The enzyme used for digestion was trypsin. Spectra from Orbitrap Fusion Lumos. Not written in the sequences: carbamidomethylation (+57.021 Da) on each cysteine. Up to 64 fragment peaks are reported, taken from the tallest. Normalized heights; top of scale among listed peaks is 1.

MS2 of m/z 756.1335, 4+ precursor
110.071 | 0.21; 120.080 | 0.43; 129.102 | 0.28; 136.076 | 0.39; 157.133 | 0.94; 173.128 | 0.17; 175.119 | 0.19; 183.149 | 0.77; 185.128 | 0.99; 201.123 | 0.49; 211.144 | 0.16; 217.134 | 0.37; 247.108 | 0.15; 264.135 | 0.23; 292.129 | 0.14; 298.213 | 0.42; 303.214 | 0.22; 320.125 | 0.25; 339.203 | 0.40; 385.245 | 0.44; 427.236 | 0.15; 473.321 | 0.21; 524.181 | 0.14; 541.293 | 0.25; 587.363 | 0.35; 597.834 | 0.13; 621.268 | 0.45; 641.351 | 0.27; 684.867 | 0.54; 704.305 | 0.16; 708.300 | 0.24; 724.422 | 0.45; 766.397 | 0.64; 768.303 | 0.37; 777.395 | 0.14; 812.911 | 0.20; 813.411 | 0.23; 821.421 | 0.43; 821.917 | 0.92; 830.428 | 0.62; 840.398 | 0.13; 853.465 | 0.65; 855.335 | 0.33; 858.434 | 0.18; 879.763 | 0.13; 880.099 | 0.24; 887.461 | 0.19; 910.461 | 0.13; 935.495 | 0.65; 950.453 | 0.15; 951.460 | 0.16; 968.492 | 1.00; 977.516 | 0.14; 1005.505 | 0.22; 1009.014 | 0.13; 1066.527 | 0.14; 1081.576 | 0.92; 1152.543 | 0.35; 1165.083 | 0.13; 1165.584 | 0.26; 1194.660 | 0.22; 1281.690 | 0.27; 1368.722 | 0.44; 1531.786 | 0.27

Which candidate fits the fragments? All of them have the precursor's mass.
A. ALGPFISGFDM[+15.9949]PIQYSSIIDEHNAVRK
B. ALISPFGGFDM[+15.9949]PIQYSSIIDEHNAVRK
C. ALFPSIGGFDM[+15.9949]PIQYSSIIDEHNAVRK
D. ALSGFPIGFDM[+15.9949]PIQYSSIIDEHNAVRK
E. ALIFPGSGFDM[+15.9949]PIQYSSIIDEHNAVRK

B, peptide ALISPFGGFDM[+15.9949]PIQYSSIIDEHNAVRK.

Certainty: 99%
Assigned peaks:
110.071	imm. H
120.080	imm. F
129.102	y1-H2O
136.076	imm. Y
157.133	a2
173.128	internal IS-CO
183.149	internal PI-CO
185.128	b2
201.123	internal IS
211.144	internal PI
264.135	internal QY-CO
292.129	internal QY
298.213	b3
303.214	y2
320.125	internal GFD
339.203	internal PIQ
385.245	b4
427.236	y7 2+
473.321	y4
541.293	y9 2+
587.363	y5
597.834	y10 2+
621.268	internal PFGGFD
641.351	y11 2+
684.867	y12 2+
724.422	y6
766.397	y13 2+
821.421	y14-H2O 2+
821.917	y14-NH3 2+
830.428	y14 2+
853.465	y7
879.763	y23 3+
880.099	y23 3+ M+1
935.495	y16 2+
951.460	y8-NH3
968.492	y8
977.516	a10
1005.505	b10
1009.014	y17 2+
1066.527	y18 2+
1081.576	y9
1152.543	b11
1194.660	y10
1281.690	y11
1368.722	y12
1531.786	y13